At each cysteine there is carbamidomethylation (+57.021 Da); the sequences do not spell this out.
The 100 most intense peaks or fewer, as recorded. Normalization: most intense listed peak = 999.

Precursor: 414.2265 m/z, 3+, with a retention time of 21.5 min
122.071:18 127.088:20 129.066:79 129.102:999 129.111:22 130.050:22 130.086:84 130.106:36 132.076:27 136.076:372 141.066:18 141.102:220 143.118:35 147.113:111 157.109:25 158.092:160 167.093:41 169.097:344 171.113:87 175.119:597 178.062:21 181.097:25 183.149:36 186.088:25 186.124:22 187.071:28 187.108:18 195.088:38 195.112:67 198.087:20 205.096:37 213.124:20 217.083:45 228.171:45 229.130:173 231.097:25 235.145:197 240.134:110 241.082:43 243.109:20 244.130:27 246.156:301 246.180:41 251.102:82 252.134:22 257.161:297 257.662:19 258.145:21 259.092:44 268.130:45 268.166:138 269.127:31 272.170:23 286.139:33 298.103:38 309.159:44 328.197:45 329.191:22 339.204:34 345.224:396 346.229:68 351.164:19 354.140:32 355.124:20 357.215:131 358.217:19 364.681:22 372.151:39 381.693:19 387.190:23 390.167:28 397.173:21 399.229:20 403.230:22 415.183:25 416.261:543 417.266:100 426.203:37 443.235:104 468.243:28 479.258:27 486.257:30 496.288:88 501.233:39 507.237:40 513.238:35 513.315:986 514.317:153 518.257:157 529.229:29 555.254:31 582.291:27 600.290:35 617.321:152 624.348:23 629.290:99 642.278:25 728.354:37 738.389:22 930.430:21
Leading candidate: VKEEGGQPAVAR - very strong
Error: +0.4 ppm | Intensity explained: 59% | Bond coverage: 8 of 11 | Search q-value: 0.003 | Taxon: Treponema denticola | Stretches of unproven order: V1-K2, G5-Q7
Peak identities: 141.102 = int PA-CO | 143.118 = int AV-CO | 157.109 = y1-H2O | 158.092 = y1-NH3 | 169.097 = int PA | 171.113 = int AV | 175.119 = y1 | 186.088 = int GQ | 187.071 = int EG | 228.171 = b2 | 229.130 = y2-NH3 | 231.097 = int EE-CO | 240.134 = int KE-H2O | 241.082 = int EE-H2O | 243.109 = int GGQ | 246.156 = y2 | 257.161 = y5 2+ | 257.662 = y5 2+ M+1 | 258.145 = int KE | 259.092 = int EE | 268.166 = int PAV | 328.197 = y3-NH3 | 339.204 = b3-H2O | 345.224 = y3 | 346.229 = y3 M+1 | 357.215 = b3 | 358.217 = b3 M+1 | 364.681 = b7 2+ | 372.151 = int EGGQ | 387.190 = int KEE | 416.261 = y4 | 417.266 = y4 M+1 | 468.243 = b4-H2O | 486.257 = b4 | 496.288 = y5-NH3 | 513.315 = y5 | 514.317 = y5 M+1 | 582.291 = b6-H2O | 624.348 = y6-NH3 | 728.354 = b7 | 738.389 = y8-NH3

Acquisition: Species sampled: Treponema denticola ATCC 35405. The sample: strain: ATCC 35405. Proteins were subjected to digestion with trypsin. Measured on Q Exactive (HCD).